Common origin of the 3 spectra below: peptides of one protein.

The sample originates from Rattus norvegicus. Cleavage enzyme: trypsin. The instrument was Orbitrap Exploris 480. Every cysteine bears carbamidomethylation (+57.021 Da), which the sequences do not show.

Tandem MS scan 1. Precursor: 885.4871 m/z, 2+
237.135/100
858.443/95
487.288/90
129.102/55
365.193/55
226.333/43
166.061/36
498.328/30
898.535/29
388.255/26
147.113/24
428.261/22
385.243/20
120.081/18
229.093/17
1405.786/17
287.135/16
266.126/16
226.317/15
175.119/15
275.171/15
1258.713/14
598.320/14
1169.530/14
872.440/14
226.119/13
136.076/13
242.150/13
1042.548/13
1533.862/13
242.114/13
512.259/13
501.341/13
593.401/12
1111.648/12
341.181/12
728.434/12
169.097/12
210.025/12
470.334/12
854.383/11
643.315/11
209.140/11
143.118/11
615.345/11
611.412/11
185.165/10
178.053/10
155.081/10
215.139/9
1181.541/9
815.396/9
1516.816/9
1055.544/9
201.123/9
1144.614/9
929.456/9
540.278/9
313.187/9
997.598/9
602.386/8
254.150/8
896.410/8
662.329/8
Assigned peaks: y1 +K 147.113 | y5 487.288 | y6 +Q 615.345 | y7 +I 728.434 | y9 +GL 898.535 | y10 +V 997.598 | y11 +N 1111.648 | y12 +F 1258.713 | y13 +F 1405.786 | b2 +VH 237.135 | b3 +Q 365.193 | b4 +F 512.259 | b7 +FNV 872.440 | b8 +G 929.456 | b9 +L 1042.548 | y1-18 129.102 | y6-17 598.320 | y14-17 1516.816 | a2 209.140 | internal PGS 242.114 | internal PGSV 341.181 | imm(F) 120.081
Leading candidate: VHQFFNVGLIQPGSVK [firm]

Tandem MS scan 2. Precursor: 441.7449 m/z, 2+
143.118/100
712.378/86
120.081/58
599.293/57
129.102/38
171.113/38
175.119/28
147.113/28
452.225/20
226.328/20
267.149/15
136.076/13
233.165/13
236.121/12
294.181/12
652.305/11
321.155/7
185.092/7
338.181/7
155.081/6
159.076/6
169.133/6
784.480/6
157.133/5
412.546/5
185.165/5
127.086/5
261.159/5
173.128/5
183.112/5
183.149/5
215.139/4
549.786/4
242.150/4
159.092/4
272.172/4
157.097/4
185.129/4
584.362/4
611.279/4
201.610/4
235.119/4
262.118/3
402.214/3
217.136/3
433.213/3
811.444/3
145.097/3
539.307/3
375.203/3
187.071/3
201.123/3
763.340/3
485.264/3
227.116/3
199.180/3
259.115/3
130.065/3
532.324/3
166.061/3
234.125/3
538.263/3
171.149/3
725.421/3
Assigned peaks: y1 +R 175.119 | y2 +Y 338.181 | y3 +N 452.225 | y4 +F 599.293 | y5 +L 712.378 | y6 +V 811.444 | b2 +AV 171.113 | y2-17 321.155 | a2 143.118 | internal LF-28 233.165 | internal FN-28 234.125 | internal LF 261.159 | internal FN 262.118 | internal LFN 375.203 | internal LFNY 538.263 | imm(F) 120.081 | imm(Y) 136.076
Leading candidate: AVLFNYR [firm]

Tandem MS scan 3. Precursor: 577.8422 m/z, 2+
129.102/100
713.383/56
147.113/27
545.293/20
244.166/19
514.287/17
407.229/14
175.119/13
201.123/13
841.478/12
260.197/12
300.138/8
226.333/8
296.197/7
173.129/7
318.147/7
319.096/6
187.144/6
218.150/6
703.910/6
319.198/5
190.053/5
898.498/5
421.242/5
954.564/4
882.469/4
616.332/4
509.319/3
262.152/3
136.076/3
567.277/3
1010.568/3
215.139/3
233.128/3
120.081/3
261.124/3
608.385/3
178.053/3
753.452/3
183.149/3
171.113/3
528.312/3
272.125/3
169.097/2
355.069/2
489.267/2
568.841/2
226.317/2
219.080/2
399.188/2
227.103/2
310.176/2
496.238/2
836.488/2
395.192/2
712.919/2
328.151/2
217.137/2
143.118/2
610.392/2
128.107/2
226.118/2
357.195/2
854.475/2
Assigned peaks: y1 +K 147.113 | y2 +A 218.150 | y3 +T 319.198 | y5 +PE 545.293 | y6 +A 616.332 | y7 +P 713.383 | y7^2+ 357.195 | y8 +K 841.478 | y8^2+ 421.242 | y9 +I 954.564 | y10^2+ +T 528.312 | b2 +VT 201.123 | b6 610.392 | b8 +PE 836.488 | y1-18 129.102 | b3-18 296.197 | a2 173.129 | parent-18^2+ 568.841 | internal PET 328.151 | internal PAPE 395.192 | internal APET 399.188 | internal PAPET 496.238 | internal PAPETA 567.277
Leading candidate: VTIKPAPETAK [firm]

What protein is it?
Complement C3 (C3, P01026).